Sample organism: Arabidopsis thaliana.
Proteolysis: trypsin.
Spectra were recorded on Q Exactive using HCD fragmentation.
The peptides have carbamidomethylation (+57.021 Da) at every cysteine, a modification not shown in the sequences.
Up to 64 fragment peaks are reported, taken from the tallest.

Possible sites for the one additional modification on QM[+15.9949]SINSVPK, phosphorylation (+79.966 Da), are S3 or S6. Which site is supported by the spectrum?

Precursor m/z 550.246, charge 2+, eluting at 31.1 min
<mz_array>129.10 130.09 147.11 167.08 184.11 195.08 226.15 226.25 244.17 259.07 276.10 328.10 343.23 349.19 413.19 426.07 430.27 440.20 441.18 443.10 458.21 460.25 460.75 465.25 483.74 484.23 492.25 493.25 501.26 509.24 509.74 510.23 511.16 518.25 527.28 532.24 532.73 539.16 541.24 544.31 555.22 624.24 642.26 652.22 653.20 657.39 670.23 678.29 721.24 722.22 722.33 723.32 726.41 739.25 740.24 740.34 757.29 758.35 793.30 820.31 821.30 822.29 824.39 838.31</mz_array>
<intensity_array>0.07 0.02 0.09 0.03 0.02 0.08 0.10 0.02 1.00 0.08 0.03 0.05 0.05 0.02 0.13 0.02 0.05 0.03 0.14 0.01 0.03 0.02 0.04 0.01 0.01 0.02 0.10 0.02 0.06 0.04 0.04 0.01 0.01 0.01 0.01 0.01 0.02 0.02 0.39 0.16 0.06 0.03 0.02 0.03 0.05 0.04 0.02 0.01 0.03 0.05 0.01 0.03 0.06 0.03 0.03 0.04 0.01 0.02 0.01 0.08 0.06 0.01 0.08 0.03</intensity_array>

Putting the modification on S3 matches y4 at 430.27, y5 at 544.31 and y6 at 657.39; putting it on S6 does not. S3 carries the modification: QM[+15.9949]S[+79.9663]INSVPK.

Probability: 99%
Peak identities: 129.10 (y1-H2O), 130.09 (y1-NH3), 147.11 (y1), 226.15 (y2-H2O), 244.17 (y2), 259.07 (b2-NH3), 276.10 (b2), 343.23 (y3), 426.07 (b3-NH3), 430.27 (y4), 443.10 (b3), 458.21 (b4-H3PO4), 501.26 (prec-H3PO4(2+)), 518.25 (prec-CH4SO(2+)), 527.28 (y5-NH3), 539.16 (b4-NH3), 541.24 (prec-H2O(2+)), 544.31 (y5), 652.22 (b5-H2O), 653.20 (b5-NH3), 657.39 (y6), 670.23 (b5), 726.41 (y7-H3PO4), 739.25 (b6-H2O), 740.24 (b6-NH3), 758.35 (b7-H3PO4), 824.39 (y7), 838.31 (b7-H2O)